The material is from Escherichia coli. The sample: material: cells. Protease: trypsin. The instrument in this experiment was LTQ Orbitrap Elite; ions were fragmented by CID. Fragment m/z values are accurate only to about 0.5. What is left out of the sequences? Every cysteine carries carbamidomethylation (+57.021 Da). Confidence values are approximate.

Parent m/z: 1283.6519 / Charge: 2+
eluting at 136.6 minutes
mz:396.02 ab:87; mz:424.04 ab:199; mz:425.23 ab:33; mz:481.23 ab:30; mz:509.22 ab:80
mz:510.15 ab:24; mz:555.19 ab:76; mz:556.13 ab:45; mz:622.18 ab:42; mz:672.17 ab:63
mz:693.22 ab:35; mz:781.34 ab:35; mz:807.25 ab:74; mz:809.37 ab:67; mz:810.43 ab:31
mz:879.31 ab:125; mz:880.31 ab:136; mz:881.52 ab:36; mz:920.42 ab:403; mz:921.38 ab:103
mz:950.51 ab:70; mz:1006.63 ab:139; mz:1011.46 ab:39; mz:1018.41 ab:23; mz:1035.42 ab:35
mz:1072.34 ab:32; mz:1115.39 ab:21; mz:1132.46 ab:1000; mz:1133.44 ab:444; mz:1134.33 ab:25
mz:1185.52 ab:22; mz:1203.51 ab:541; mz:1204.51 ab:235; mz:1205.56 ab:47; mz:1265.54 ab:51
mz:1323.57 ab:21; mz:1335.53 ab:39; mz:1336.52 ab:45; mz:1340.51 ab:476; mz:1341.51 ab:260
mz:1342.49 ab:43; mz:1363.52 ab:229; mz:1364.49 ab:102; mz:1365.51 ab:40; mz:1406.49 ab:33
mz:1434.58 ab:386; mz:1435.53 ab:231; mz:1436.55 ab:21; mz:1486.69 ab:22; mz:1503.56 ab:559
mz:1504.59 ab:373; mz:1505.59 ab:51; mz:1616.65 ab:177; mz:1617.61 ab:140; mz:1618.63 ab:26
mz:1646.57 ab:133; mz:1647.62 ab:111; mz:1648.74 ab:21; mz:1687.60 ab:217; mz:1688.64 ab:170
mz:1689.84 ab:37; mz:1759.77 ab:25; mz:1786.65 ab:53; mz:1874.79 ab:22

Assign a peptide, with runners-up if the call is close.
[Gln->pyro-Glu]-QAGIAMPQVAIYHAPDINAFATGAR (99%)

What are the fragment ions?
396.02: a5
424.04: b5
425.23: b5 M+1
555.19: b6
622.18: y6
693.22: y7
807.25: y8
879.31: b9
880.31: b17^2
920.42: y9
921.38: y9 M+1
950.51: b10
1006.63: y19^2
1018.41: y10-NH3
1115.39: y11-NH3
1132.46: y11
1133.44: y11 M+1
1185.52: y12-H2O
1203.51: y12
1204.51: y12 M+1
1323.57: y13-NH3
1335.53: a13
1340.51: y13
1341.51: y13 M+1
1363.52: b13
1364.49: b13 M+1
1406.49: a14
1434.58: b14
1435.53: b14 M+1
1486.69: y14-NH3
1503.56: y14
1504.59: y14 M+1
1616.65: y15
1617.61: y15 M+1
1646.57: b16
1647.62: b16 M+1
1687.60: y16
1688.64: y16 M+1
1759.77: b17
1786.65: y17